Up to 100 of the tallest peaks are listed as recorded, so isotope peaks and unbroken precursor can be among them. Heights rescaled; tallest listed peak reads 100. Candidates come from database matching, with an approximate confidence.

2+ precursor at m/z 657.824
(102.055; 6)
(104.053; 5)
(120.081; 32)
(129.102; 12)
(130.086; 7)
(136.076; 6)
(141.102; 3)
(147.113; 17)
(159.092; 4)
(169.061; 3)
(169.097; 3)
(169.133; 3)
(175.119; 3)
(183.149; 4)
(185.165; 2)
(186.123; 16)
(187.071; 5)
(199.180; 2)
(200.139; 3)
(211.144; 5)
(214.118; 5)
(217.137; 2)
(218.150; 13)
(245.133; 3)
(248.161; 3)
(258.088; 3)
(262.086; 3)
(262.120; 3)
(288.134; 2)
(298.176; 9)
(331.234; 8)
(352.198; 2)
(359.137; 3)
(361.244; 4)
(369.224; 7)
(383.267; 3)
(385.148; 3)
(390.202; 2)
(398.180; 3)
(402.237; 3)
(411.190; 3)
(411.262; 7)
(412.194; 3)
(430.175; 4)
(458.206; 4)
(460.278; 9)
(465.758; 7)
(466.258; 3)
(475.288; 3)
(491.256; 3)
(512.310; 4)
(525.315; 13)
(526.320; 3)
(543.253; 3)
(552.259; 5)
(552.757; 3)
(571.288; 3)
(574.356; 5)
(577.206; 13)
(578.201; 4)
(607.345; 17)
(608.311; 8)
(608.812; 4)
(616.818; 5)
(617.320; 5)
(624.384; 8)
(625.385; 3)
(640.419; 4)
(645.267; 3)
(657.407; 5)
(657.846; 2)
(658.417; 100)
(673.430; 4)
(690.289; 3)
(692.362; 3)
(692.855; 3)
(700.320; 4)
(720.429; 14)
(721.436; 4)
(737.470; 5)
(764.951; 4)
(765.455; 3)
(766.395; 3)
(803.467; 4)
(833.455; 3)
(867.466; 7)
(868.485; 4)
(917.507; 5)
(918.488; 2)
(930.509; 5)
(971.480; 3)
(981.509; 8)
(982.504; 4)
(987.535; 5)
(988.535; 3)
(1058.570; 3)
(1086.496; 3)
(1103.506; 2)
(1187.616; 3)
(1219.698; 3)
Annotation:
y1 +K 147.113
y2 +A 218.150
y3 +L 331.234
y4 +E 460.278
y5 +F 607.345
y6 +L 720.429
y7 +M(+15.99) 867.466
y8 +N 981.509
y8++ 491.256
b2 +EG 187.071
y1-H2O 129.102
y1-NH3 130.086
y2-H2O 200.139
y7-CH4SO 803.467
y8-CH4SO 917.507
b2-H2O 169.061
b4-H2O 430.175
b5-H2O 577.206
b6-H2O 690.289
a1 102.055
internal LFE 390.202
M immonium 104.053
F immonium 120.081
y6 13C 721.436
y8 13C 982.504
Top candidate: EGFNM(+15.99)LFELAK
Posterior probability: 99%
Alternatives: none
Formula: C60H91N13O18S
Calculated mass: 1313.6326 Da
Bonds covered: 9 of 10
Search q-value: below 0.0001
Observed mass: 1313.633 Da
Another precursor seems to contribute: NVPC(+57.02)TVIEAGPC(+57.02)VVTQVK (3+), giving b2 214.118, y4 475.288, y5 574.356, y7 833.455, y8 930.509, y9 987.535, y10 1058.570, y11 1187.616

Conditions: Enzyme used for proteolysis: trypsin. Which instrument and fragmentation? Orbitrap Exploris 480 and HCD.